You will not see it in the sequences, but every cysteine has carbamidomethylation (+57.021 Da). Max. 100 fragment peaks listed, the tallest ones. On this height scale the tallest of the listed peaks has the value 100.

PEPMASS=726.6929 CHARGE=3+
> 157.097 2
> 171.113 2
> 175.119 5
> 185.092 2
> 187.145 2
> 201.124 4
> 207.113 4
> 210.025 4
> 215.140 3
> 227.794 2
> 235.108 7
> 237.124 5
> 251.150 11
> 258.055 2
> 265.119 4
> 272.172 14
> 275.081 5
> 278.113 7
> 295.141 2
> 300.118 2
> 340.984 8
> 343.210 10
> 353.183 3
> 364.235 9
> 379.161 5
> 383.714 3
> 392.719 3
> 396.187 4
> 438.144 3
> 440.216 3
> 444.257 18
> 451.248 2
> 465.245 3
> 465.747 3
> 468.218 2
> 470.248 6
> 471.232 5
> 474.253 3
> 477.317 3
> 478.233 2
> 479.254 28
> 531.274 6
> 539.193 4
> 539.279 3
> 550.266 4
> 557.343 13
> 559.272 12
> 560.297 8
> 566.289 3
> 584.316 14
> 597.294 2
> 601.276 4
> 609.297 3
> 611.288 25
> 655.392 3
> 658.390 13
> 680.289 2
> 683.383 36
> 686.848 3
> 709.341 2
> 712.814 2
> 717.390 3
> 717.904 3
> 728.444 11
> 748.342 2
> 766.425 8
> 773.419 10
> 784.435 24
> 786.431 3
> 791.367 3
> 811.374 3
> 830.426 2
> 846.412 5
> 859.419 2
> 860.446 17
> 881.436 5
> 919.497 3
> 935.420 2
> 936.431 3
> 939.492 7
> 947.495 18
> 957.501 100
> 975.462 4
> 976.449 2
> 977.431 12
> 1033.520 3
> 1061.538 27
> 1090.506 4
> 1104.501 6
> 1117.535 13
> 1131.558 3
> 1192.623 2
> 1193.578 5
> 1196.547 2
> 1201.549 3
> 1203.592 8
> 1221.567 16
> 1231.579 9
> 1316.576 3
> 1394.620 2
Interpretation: ARNEIVTYNCPSDTLTAPR
Estimated probability: 99%
Other possibilities: none
Mods: only the fixed ones | Bonds covered: 15 of 18 | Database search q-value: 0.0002 | Protein match: Fibronectin type-III domain-containing protein (WBGene00107389, A0A8R1UDF7) | Residues: 125-143 | Precursor neutral mass: 2177.057 Da | Residues whose order the peaks leave open: A1-E4
Marked peaks:
- 157.097: int PS-CO
- 175.119: y1
- 185.092: int PS
- 187.145: int TL-CO
- 201.124: int VT
- 215.140: int TL
- 237.124: int TY-CO
- 265.119: int TY
- 272.172: y2
- 275.081: int NC
- 278.113: int YN
- 300.118: int PSD
- 343.210: y3
- 379.161: int TYN
- 383.714: b7-H2O^2
- 392.719: b7^2
- 438.144: int YNC
- 444.257: y4
- 465.245: b8-H2O^2
- 465.747: b8-H2O^2 13C
- 470.248: y9-H2O^2
- 471.232: b4
- 474.253: b8^2
- 478.233: int VTYN
- 479.254: y9^2
- 531.274: b9^2
- 539.193: int TYNC
- 550.266: y10-H2O^2
- 557.343: y5
- 559.272: y10^2
- 584.316: b5
- 611.288: b10^2
- 655.392: a6
- 658.390: y6
- 683.383: b6
- 748.342: y13^2
- 766.425: b7-H2O
- 773.419: y7
- 784.435: b7
- 811.374: b14^2
- 860.446: y8
- 919.497: a8
- 939.492: y9-H2O
- 947.495: b8
- 957.501: y9
- 1061.538: b9
- 1117.535: y10
- 1193.578: a10
- 1221.567: b10
- 1231.579: y11

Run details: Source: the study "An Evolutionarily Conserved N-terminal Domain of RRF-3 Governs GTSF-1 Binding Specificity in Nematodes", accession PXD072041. Species in the dataset: Caenorhabditis briggsae and Pristionchus pacificus. Conditions of this sample: material: whole animals (gravid adults); genotype: wild type; treatment: IgG control (rabbit IgG); time: adult; extract: immunoprecipitation. Proteolytic enzyme: trypsin. Recorded with HCD fragmentation (instrument: Q Exactive Plus).